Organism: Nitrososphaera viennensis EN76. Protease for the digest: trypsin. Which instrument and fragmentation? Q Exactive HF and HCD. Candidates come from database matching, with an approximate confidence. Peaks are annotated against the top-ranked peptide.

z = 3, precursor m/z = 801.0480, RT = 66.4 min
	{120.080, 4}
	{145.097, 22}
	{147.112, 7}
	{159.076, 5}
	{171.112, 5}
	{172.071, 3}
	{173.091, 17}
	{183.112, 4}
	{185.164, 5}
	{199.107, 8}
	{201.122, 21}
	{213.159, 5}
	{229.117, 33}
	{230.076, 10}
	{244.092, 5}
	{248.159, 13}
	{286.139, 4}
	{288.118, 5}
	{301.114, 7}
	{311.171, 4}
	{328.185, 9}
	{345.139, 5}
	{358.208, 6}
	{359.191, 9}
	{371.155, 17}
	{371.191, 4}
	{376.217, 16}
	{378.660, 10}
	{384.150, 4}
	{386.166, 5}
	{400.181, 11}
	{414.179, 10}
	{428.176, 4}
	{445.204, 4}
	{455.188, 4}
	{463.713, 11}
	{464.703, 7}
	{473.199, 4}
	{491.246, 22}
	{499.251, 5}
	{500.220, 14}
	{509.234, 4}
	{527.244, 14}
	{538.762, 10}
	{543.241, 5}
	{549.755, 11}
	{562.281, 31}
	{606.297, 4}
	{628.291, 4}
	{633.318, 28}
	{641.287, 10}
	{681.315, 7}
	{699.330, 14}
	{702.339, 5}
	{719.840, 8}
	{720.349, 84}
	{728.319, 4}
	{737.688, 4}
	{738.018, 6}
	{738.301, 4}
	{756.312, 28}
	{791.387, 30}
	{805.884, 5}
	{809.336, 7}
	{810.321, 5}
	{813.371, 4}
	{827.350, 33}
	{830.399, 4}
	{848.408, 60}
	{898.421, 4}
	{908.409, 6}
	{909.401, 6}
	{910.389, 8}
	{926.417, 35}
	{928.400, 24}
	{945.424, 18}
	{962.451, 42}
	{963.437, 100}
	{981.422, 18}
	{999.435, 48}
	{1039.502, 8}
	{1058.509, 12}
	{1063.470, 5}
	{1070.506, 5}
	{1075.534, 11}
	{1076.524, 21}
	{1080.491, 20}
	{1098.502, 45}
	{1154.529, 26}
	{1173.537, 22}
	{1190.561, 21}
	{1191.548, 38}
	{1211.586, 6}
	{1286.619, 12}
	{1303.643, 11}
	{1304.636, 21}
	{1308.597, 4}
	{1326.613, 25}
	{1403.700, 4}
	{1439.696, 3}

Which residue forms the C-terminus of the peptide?
K (lysine).

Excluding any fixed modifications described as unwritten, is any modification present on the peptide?
No, there is none to report.

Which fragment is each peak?
y1+ at 147.112; y2+ at 248.159; y3+ at 376.217; y4+ at 491.246; y5+ at 562.281; y6+ at 633.318; y7+ at 720.349; y8+ at 791.387; y9+ at 848.408; y10+ at 962.451; y11+ at 1075.534; y12+ at 1190.561; y13+ at 1303.643; b2+ at 173.091; b4+ at 371.191; b6+ at 543.241; b8+ at 699.330; b9+ at 813.371; b10+ at 928.400; b11+ at 999.435; b12+ at 1098.502; b13+ at 1211.586; b14+ at 1326.613; b15+ at 1439.696; y3-H2O+ at 358.208; y3-NH3+ at 359.191; y7-H2O+ at 702.339; y9-H2O+ at 830.399; y10-NH3+ at 945.424; y11-NH3+ at 1058.509; y12-NH3+ at 1173.537; y13-NH3+ at 1286.619; b8-H2O+ at 681.315; b10-H2O+ at 910.389; b11-H2O+ at 981.422; b12-H2O+ at 1080.491; b14-H2O+ at 1308.597; a2+ at 145.097; a12+ at 1070.506; internal TG at 159.076; internal AV at 171.112; internal NG at 172.071; internal VI-CO at 185.164; internal PT at 199.107; internal ID-CO at 201.122; internal VI at 213.159; internal ID at 229.117; internal ND at 230.076; internal DQ at 244.092; internal DAV at 286.139; internal NDA at 301.114; internal VID at 328.185; internal DQT at 345.139; internal PTGD at 371.155; internal DGVN at 386.166; internal VNDA at 400.181; internal PTGDG at 428.176; internal PTGDGV at 527.244

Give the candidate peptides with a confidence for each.
TAPTGDGVNDAVIDLNGASAADQTK
Posterior probability: 0.99

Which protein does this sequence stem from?
Uncharacterized protein (NVIE_016740, A0A060HS03), residues 143 to 167.

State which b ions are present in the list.
b2, b4, b6, b8, b9, b10, b11, b12, b13, b14 and b15.

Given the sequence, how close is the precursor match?
The error is -7.6 ppm, given a calculated m/z of 801.0541.

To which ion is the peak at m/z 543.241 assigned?
That's b6+ at m/z 543.241, in other words the first 6 residues (TAPTGD), charge 1+.